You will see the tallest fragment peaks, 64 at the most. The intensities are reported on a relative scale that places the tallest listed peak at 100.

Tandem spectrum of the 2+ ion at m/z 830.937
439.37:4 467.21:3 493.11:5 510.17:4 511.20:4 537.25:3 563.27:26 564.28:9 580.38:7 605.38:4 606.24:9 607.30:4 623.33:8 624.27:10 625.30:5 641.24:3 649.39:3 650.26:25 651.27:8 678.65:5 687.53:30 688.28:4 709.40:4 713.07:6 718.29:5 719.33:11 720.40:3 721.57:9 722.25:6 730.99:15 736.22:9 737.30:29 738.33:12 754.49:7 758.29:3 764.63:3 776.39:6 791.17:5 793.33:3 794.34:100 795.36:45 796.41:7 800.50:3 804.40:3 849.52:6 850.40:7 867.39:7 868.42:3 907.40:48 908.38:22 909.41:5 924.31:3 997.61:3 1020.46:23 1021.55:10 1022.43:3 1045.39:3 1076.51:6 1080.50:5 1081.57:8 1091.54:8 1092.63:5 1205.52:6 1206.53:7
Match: ISSPANALIGSSPYQR, 0.99
Modifications: none
Chemical formula: C72H117N21O24
Protein's organism: Trypanosoma cruzi
Measured neutral mass: 1659.859 Da
Order not shown by the fragments: I1-S2, P4-A5, P13-R16
Identified fragments:
563.27 y4
564.28 y4 M+1
623.33 b7-18
624.27 b7-17
625.30 b7-17 M+1
641.24 b7
650.26 y5
651.27 y5 M+1
687.53 y13^2
719.33 y6-18
720.40 y6-18 M+1
730.99 y14^2
737.30 y6
738.33 y6 M+1
754.49 b8
776.39 y7-18
794.34 y7
795.36 y7 M+1
849.52 b9-18
850.40 b9-17
867.39 b9
868.42 b9 M+1
907.40 y8
908.38 y8 M+1
1020.46 y9
1021.55 y9 M+1
1080.50 b12-18
1081.57 b12-17
1091.54 y10
1092.63 y10 M+1
1205.52 y11

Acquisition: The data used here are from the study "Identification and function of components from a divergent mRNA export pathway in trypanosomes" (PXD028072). Organism: Trypanosoma cruzi Dm28c. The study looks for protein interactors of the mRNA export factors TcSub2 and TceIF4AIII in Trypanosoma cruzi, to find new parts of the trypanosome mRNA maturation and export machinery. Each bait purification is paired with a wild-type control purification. Proteins were subjected to digestion with trypsin. MS instrument: LTQ Orbitrap XL ETD. Fragments were measured at unit resolution, so match them within 0.5 m/z.